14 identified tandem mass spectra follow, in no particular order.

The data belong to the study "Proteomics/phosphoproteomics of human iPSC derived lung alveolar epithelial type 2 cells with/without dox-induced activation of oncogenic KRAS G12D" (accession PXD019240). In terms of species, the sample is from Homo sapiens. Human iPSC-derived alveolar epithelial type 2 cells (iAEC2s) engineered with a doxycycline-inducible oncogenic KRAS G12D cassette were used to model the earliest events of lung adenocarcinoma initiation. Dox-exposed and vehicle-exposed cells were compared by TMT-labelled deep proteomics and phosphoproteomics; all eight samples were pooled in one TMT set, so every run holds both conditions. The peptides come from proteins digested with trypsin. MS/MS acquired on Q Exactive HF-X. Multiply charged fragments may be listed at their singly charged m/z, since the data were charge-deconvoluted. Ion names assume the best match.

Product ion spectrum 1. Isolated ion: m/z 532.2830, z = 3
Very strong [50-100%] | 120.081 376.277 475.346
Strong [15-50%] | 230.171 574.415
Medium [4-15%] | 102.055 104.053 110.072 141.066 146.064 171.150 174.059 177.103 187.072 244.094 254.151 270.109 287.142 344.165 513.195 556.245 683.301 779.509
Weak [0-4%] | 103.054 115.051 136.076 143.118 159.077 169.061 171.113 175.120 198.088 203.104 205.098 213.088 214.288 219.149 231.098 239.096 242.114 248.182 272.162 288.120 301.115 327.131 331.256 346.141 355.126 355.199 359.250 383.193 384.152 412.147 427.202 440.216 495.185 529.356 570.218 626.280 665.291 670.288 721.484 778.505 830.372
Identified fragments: [(376.277, "y1 +K(tmt)"), (475.346, "y2 +V"), (574.415, "y3 +V"), (721.484, "y4 +F"), (778.505, "y5 +G"), (174.059, "b1 +(ac)-M"), (287.142, "b2 +L"), (344.165, "b3 +G"), (359.250, "y1-NH3"), (427.202, "b4-H2O"), (556.245, "b5-H2O"), (670.288, "b7-H2O"), (146.064, "a1"), (115.051, "internal GG"), (141.066, "internal GT-H2O"), (143.118, "internal LG-CO"), (159.077, "internal GT"), (169.061, "internal EG-H2O"), (171.113, "internal LG"), (177.103, "internal GF-CO"), (187.072, "internal EG"), (203.104, "internal TE-CO"), (205.098, "internal GF"), (213.088, "internal TE-H2O"), (231.098, "internal TE"), (244.094, "internal EGG"), (254.151, "internal LGT-H2O"), (270.109, "internal GTE-H2O"), (272.162, "internal LGT"), (288.120, "internal GTE"), (301.115, "internal GGEG"), (102.055, "E immonium"), (104.053, "M immonium"), (120.081, "F immonium"), (230.171, "cleaved tag")]
Best hit: (ac)-MLGTEGGEGFVVK(tmt)
Assignment confidence: 0.99
Formula: C68[13C]4H116N15[15N]O22S
Explained intensity: 85%
Bonds covered: 8 of 12
Species: Homo sapiens

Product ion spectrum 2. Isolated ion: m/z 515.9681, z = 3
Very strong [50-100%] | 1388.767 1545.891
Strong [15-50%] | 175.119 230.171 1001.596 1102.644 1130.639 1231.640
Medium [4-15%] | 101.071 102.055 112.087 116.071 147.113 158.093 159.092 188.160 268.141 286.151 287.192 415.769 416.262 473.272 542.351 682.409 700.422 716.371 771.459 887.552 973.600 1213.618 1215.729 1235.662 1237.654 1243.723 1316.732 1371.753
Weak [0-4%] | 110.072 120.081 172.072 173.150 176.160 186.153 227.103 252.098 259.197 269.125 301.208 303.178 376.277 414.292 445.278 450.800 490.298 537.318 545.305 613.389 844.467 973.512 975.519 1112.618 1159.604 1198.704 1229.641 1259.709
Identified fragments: [(175.119, "y1 +R"), (303.178, "y2 +Q"), (416.262, "y3 +L"), (545.305, "y4 +E"), (716.371, "y6 +GN"), (537.318, "y7 2+ +K(tmt)"), (1259.709, "y8 +W"), (287.192, "b1 +(tmt)-G"), (473.272, "b2 +W"), (415.769, "b3 2+ +K(tmt)"), (887.552, "b4 +G"), (1001.596, "b5 +N"), (1130.639, "b6 +E"), (1243.723, "b7 +L"), (158.093, "y1-NH3"), (286.151, "y2-NH3"), (1112.618, "b6-H2O"), (259.197, "a1"), (445.278, "a2"), (973.600, "a5"), (1102.644, "a6"), (1215.729, "a7"), (1545.891, "precursor"), (101.071, "Q immonium"), (102.055, "E immonium"), (112.087, "R-NH3 immonium"), (159.092, "W immonium"), (230.171, "cleaved tag")]
Best hit: (tmt)-GWK(tmt)GNELQR
Assignment confidence: 0.99
Formula: C63[13C]8H114N18[15N]2O18
Explained intensity: 57%
Bonds covered: 8 of 8
Species: Homo sapiens

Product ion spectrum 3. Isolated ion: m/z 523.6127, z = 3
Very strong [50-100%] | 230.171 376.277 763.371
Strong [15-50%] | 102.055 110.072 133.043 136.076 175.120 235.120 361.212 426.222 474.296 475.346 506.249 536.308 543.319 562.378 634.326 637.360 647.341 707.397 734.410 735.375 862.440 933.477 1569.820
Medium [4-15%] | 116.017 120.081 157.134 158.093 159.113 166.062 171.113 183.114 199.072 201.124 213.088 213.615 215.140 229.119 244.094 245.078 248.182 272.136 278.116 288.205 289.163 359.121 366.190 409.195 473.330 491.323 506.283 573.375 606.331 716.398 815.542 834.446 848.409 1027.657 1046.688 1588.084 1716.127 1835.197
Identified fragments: [(175.120, "y1 +R"), (289.163, "y2 +N"), (426.222, "y3 +H"), (213.615, "y3 2+"), (707.397, "y6 +AIP"), (361.212, "b1 +(tmt)-M"), (474.296, "b2 +L"), (634.326, "b3 +C(cam)"), (763.371, "b4 +E"), (862.440, "b5 +V"), (933.477, "b6 +A"), (158.093, "y1-NH3"), (272.136, "y2-NH3"), (409.195, "y3-NH3"), (506.249, "y4-NH3"), (606.331, "a3"), (735.375, "a4"), (834.446, "a5"), (102.055, "E immonium"), (110.072, "H immonium"), (133.043, "C(cam) immonium"), (230.171, "cleaved tag")]
Best hit: (tmt)-MLC(cam)EVAIPHNR
Assignment confidence: 0.99
Formula: C64[13C]4H114N19[15N]O18S2
Explained intensity: 50%
Bonds covered: 9 of 10
Species: Homo sapiens

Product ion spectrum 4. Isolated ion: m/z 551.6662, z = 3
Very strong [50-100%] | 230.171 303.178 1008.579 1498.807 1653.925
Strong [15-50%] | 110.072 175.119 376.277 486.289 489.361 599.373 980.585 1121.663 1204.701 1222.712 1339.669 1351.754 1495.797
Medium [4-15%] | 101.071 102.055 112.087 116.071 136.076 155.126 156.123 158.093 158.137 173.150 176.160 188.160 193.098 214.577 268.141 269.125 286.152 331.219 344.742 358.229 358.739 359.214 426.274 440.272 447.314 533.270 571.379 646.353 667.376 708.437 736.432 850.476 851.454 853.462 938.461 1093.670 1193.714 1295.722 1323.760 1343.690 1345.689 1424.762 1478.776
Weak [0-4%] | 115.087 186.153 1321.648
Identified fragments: [(376.277, "y1 +K(tmt)"), (489.361, "y2 +I"), (358.229, "b1 +(tmt)-Q"), (486.289, "b2 +Q"), (599.373, "b3 +L"), (736.432, "b4 +H"), (850.476, "b5 +N"), (571.379, "a3"), (708.437, "a4"), (101.071, "Q immonium"), (110.072, "H immonium"), (230.171, "cleaved tag")]
Best hit: (tmt)-QQLHNSNIIK(tmt)
Assignment confidence: 0.99
Formula: C67[13C]8H127N19[15N]2O20
Explained intensity: 23%
Bonds covered: 7 of 9
Species: Homo sapiens

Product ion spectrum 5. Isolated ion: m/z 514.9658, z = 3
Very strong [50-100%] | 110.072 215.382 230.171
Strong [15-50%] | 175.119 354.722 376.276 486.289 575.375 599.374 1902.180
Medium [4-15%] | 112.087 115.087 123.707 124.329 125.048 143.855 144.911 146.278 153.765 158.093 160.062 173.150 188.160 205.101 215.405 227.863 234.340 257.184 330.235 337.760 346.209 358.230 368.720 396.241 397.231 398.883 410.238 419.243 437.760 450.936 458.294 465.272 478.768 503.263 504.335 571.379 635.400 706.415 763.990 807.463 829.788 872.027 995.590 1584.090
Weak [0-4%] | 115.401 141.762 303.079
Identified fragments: [(376.276, "y1 +K(tmt)"), (504.335, "y2 +Q"), (575.375, "y3 +A"), (706.415, "y4 +M"), (807.463, "y5 +T"), (358.230, "b1 +(tmt)-Q"), (486.289, "b2 +Q"), (599.374, "b3 +L"), (368.720, "b4 2+ +H"), (419.243, "b5 2+ +T"), (410.238, "b5-H2O 2+"), (330.235, "a1"), (458.294, "a2"), (571.379, "a3"), (110.072, "H immonium"), (230.171, "cleaved tag")]
Best hit: (tmt)-QQLHTMAQK(tmt)
Assignment confidence: 0.99
Formula: C61[13C]8H117N17[15N]2O18S
Explained intensity: 55%
Bonds covered: 8 of 8
Species: Homo sapiens

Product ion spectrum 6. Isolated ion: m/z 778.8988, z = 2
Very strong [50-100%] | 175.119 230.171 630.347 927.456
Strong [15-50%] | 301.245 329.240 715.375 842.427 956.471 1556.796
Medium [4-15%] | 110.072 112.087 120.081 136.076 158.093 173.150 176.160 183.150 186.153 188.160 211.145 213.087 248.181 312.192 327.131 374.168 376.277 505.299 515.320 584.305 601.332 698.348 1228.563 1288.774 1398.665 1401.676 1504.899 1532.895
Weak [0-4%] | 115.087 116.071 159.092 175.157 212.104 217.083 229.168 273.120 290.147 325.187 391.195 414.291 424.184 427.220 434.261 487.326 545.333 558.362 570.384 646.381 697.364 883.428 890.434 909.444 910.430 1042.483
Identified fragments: [(175.119, "y1 +R"), (290.147, "y2 +D"), (391.195, "y3 +T"), (601.332, "y5 +PL"), (715.375, "y6 +N"), (927.456, "y8 +PD"), (1042.483, "y9 +D"), (1228.563, "y10 +W"), (329.240, "b1 +(tmt)-V"), (515.320, "b2 +W"), (630.347, "b3 +D"), (842.427, "b5 +PD"), (956.471, "b6 +N"), (158.093, "y1-NH3"), (273.120, "y2-NH3"), (374.168, "y3-NH3"), (584.305, "y5-NH3"), (697.364, "y6-H2O"), (698.348, "y6-NH3"), (909.444, "y8-H2O"), (910.430, "y8-NH3"), (301.245, "a1"), (487.326, "a2"), (1556.796, "precursor"), (183.150, "internal PL-CO"), (211.145, "internal PL"), (212.104, "internal NP"), (213.087, "internal DP"), (217.083, "internal TD"), (312.192, "internal PLT"), (325.187, "internal NPL"), (327.131, "internal PDN"), (424.184, "internal PDNP"), (427.220, "internal PLTD"), (112.087, "R-NH3 immonium"), (159.092, "W immonium"), (230.171, "cleaved tag")]
Best hit: (tmt)-VWDPDNPLTDR
Assignment confidence: 0.99
Formula: C66[13C]4H106N17[15N]O22
Explained intensity: 83%
Bonds covered: 8 of 10
Species: Homo sapiens

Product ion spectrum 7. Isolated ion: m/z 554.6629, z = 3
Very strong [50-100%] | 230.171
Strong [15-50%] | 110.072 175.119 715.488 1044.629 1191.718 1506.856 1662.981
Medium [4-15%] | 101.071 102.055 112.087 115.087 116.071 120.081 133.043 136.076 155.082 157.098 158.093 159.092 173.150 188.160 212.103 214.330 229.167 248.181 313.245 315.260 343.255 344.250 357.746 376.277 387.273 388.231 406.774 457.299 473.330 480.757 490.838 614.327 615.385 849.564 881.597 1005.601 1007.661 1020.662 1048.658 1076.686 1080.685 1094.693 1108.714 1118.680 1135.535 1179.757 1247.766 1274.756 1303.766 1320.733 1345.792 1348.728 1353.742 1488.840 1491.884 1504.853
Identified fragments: [(175.119, "y1 +R"), (388.231, "y4 +AAA"), (614.327, "y6 +PE"), (343.255, "b1 +(tmt)-I"), (457.299, "b2 +N"), (1048.658, "b5 +FSK(tmt)"), (1274.756, "b7 +PE"), (1345.792, "b8 +A"), (158.093, "y1-NH3"), (315.260, "a1"), (1020.662, "a5"), (102.055, "E immonium"), (112.087, "R-NH3 immonium"), (120.081, "F immonium"), (230.171, "cleaved tag")]
Best hit: (tmt)-INFSK(tmt)PEAAAR
Assignment confidence: 0.99
Formula: C69[13C]8H126N18[15N]2O20
Explained intensity: 32%
Bonds covered: 6 of 10
Species: Homo sapiens

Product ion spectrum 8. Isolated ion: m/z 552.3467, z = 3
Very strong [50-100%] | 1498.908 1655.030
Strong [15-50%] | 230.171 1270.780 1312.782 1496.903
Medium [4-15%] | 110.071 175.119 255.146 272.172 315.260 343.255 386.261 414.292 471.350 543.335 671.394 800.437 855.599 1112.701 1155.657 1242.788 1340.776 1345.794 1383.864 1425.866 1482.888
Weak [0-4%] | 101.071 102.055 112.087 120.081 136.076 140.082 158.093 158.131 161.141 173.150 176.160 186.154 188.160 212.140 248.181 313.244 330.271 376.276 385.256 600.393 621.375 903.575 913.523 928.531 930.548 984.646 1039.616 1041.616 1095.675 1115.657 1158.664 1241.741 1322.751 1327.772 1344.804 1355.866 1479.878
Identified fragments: [(175.119, "y1 +R"), (272.172, "y2 +P"), (385.256, "y3 +I"), (855.599, "y5 +LK(tmt)"), (984.646, "y6 +E"), (1112.701, "y7 +Q"), (1241.741, "y8 +E"), (621.375, "y8 2+"), (1312.782, "y9 +A"), (343.255, "b1 +(tmt)-I"), (414.292, "b2 +A"), (543.335, "b3 +E"), (671.394, "b4 +Q"), (800.437, "b5 +E"), (913.523, "b6 +L"), (1270.780, "b7 +K(tmt)"), (1383.864, "b8 +I"), (158.093, "y1-NH3"), (255.146, "y2-NH3"), (1095.675, "y7-NH3"), (315.260, "a1"), (1242.788, "a7"), (1355.866, "a8"), (1655.030, "precursor"), (600.393, "internal ELK(tmt)"), (101.071, "Q immonium"), (102.055, "E immonium"), (112.087, "R-NH3 immonium"), (230.171, "cleaved tag")]
Best hit: (tmt)-IAEQELK(tmt)IPR
Assignment confidence: 0.99
Formula: C69[13C]8H133N17[15N]2O20
Explained intensity: 65%
Bonds covered: 9 of 9
Species: Homo sapiens

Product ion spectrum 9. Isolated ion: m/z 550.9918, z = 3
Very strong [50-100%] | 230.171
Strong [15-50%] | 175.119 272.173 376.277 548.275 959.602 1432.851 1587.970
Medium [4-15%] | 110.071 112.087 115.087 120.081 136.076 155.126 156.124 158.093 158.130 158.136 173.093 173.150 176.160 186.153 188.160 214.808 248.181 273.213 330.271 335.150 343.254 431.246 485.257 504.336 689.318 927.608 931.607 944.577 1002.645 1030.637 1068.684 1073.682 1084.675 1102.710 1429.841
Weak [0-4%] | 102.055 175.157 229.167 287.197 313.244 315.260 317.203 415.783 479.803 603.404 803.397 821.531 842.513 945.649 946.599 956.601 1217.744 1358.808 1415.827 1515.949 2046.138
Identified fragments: [(175.119, "y1 +R"), (1102.710, "y8"), (1217.744, "y9 +D"), (287.197, "b1 +(tmt)-G"), (158.093, "y1-NH3"), (485.257, "b3-CH4SO"), (842.513, "b4-CH4SO"), (1068.684, "b6-CH4SO"), (112.087, "R-NH3 immonium"), (230.171, "cleaved tag")]
Best hit: (tmt)-GM(ox)DK(tmt)ILLSSGR
Assignment confidence: 0.90
Formula: C65[13C]8H129N17[15N]2O21S
Explained intensity: 32%
Bonds covered: 4 of 10
Species: Homo sapiens

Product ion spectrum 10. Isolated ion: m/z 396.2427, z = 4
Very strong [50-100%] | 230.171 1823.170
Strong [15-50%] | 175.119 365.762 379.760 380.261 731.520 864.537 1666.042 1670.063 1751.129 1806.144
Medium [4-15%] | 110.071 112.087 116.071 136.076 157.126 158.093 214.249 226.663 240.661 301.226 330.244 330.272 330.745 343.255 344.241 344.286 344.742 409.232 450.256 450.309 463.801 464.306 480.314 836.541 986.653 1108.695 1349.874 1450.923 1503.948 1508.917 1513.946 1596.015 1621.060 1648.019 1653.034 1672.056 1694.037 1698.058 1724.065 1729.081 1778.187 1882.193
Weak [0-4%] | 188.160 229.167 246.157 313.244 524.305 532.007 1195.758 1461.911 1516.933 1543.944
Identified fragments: [(175.119, "y1 +R"), (246.157, "y2 +A"), (343.255, "b1 +(tmt)-L"), (480.314, "b2 +H"), (240.661, "b2 2+"), (158.093, "y1-NH3"), (110.071, "H immonium"), (112.087, "R-NH3 immonium"), (230.171, "cleaved tag")]
Best hit: (tmt)-LHEK(tmt)IQEAR
Assignment confidence: 0.90
Formula: C64[13C]8H122N18[15N]2O19
Explained intensity: 19%
Bonds covered: 4 of 8
Species: Homo sapiens

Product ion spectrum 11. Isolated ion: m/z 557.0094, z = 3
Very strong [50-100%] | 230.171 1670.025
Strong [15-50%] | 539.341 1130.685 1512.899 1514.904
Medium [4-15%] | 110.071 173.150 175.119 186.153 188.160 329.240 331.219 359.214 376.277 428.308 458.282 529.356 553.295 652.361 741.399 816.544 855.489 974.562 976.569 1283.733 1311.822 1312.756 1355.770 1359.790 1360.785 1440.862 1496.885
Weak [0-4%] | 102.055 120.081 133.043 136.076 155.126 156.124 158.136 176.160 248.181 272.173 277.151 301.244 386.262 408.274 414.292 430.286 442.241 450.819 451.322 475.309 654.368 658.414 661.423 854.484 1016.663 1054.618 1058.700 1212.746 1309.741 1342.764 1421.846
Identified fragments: [(376.277, "y1 +K(tmt)"), (539.341, "y2 +Y"), (654.368, "y3 +D"), (741.399, "y4 +S"), (854.484, "y5 +L"), (359.214, "b1 +(tmt)-E"), (458.282, "b2 +V"), (408.274, "b3 2+ +K(tmt)"), (1130.685, "b6 +LSD"), (331.219, "a1"), (430.286, "a2"), (102.055, "E immonium"), (136.076, "Y immonium"), (230.171, "cleaved tag")]
Best hit: (tmt)-EVK(tmt)LSDYK(tmt)
Assignment confidence: 0.99
Formula: C68[13C]12H132N13[15N]3O21
Explained intensity: 31%
Bonds covered: 7 of 7
Species: Homo sapiens

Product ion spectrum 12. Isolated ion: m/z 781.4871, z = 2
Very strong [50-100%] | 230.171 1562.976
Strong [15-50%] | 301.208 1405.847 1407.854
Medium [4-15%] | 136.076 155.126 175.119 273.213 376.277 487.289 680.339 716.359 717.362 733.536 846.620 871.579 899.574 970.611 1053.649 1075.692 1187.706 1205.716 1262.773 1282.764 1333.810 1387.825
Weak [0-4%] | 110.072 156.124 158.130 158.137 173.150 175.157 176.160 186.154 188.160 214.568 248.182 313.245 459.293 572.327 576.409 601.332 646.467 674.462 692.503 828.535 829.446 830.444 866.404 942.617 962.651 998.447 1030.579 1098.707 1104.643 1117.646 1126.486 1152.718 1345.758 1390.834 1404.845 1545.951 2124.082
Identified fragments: [(376.277, "y1 +K(tmt)"), (733.536, "y2 +K(tmt)"), (846.620, "y3 +I"), (1075.692, "y5 +ND"), (301.208, "b1 +(tmt)-A"), (487.289, "b2 +W"), (601.332, "b3 +N"), (716.359, "b4 +D"), (829.446, "b5 +I"), (273.213, "a1"), (459.293, "a2"), (230.171, "cleaved tag")]
Best hit: (tmt)-AWNDIK(tmt)K(tmt)
Assignment confidence: 0.99
Formula: C64[13C]12H123N14[15N]3O17
Explained intensity: 27%
Bonds covered: 6 of 6
Species: Homo sapiens

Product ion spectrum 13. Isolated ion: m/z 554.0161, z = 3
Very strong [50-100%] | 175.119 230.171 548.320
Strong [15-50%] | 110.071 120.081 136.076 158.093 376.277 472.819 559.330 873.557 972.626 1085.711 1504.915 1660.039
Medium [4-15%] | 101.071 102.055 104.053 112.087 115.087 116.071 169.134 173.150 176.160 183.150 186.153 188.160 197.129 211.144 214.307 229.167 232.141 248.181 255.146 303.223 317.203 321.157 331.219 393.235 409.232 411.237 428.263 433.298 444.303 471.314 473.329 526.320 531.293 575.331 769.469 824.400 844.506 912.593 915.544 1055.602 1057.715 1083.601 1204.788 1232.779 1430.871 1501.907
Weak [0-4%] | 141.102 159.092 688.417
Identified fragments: [(175.119, "y1 +R"), (232.141, "y2 +G"), (428.263, "y4 +PV"), (575.331, "y5 +F"), (688.417, "y6 +I"), (844.506, "y8 +GV"), (915.544, "y9 +A"), (317.203, "b1 +(tmt)-S"), (873.557, "b5"), (972.626, "b6 +V"), (1085.711, "b7 +I"), (1232.779, "b8 +F"), (158.093, "y1-NH3"), (411.237, "y4-NH3"), (1057.715, "a7"), (1204.788, "a8"), (1660.039, "precursor"), (112.087, "R-NH3 immonium"), (120.081, "F immonium"), (230.171, "cleaved tag")]
Best hit: (tmt)-SAK(tmt)AGVIFPVGR
Assignment confidence: 0.99
Formula: C71[13C]8H132N18[15N]2O18
Explained intensity: 44%
Bonds covered: 9 of 11
Species: Homo sapiens

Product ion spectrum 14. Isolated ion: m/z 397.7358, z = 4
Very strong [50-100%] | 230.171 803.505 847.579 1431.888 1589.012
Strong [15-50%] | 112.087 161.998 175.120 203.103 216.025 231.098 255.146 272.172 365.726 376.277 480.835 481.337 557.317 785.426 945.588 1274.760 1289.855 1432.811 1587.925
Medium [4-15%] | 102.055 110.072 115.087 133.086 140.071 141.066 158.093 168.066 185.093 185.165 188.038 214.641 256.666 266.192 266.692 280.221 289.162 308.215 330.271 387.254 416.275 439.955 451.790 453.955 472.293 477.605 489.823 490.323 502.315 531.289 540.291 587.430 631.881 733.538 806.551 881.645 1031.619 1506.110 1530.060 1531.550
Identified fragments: [(175.120, "y1 +R"), (272.172, "y2 +P"), (214.641, "y3 2+ +R"), (557.317, "y4 +E"), (785.426, "y6 +VE"), (587.430, "b1 +(tmt)-K(tmt)"), (803.505, "b3 +TD"), (451.790, "b4 2+ +V"), (1031.619, "b5 +E"), (158.093, "y1-NH3"), (255.146, "y2-NH3"), (540.291, "y4-NH3"), (1587.925, "precursor"), (102.055, "E immonium"), (112.087, "R-NH3 immonium"), (230.171, "cleaved tag")]
Best hit: (tmt)-K(tmt)TDVEERPR
Assignment confidence: 0.99
Formula: C62[13C]8H120N18[15N]2O21
Explained intensity: 33%
Bonds covered: 7 of 8
Species: Homo sapiens